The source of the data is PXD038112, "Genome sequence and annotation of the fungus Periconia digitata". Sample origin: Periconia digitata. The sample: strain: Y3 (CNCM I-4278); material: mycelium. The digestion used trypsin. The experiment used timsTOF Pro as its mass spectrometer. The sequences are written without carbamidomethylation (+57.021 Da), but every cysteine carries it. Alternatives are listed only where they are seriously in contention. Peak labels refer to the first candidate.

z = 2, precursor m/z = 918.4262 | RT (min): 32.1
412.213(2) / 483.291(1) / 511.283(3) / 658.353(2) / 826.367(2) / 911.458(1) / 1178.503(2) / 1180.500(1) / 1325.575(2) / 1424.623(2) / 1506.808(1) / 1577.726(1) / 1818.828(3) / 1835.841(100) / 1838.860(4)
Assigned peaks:
- 1835.84: prec
- 511.28: b5
- 412.21: b4
- 1424.62: y12
- 826.37: y14 2+
- 1325.58: y11
- 658.35: b6
- 1178.50: y10
- 483.29: a5
Call: SPNIVFDDCDLDQAVK 0.60
Measured neutral mass: 1834.838 Da